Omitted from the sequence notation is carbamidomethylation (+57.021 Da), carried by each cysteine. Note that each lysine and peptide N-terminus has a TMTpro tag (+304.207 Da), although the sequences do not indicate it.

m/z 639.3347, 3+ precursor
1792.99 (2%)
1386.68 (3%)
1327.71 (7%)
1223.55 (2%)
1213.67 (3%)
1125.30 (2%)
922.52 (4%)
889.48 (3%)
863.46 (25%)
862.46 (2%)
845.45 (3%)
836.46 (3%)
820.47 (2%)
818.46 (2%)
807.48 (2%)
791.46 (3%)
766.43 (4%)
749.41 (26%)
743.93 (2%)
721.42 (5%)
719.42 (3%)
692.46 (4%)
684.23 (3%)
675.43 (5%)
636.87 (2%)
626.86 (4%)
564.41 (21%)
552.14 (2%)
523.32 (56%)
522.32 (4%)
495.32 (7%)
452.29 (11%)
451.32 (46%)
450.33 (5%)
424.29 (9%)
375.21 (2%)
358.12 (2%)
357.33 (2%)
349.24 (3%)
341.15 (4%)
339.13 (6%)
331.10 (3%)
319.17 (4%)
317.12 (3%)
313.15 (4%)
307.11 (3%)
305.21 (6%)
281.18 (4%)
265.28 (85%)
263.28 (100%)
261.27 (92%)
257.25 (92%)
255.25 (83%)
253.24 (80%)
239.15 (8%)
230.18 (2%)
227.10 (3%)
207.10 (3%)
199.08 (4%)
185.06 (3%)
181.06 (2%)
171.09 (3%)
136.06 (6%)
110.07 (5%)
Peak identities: 451.32 y1 +K | 564.41 y2 +I | 692.46 y3 +Q | 922.52 y5 +DD | 452.29 b1 +F | 523.32 b2 +A | 749.41 b4 +PE | 863.46 b5 +N | 675.43 y3-NH3 | 845.45 b5-H2O | 424.29 a1 | 495.32 a2 | 721.42 a4
First choice: FAPENMDDQIK 90%
Modified residues: only the fixed ones
Molecular formula: C72[13C]14H136N16[15N]4O26S
Monoisotopic mass: 1915.0006 Da
Precursor error: -9.6 ppm
Intensity explained: 24%
Precursor neutral mass: 1914.982 Da

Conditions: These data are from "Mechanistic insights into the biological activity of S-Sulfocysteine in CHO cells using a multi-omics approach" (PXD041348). Species sampled: Cricetulus griseus. Experimental condition: run type: fraction series; strain: CHO-K1 GS; material: cells; extract: tryptic peptides, high pH reversed-phase fraction; fraction: fraction 2. Enzyme used for proteolysis: trypsin. The spectra were recorded on timsTOF Pro.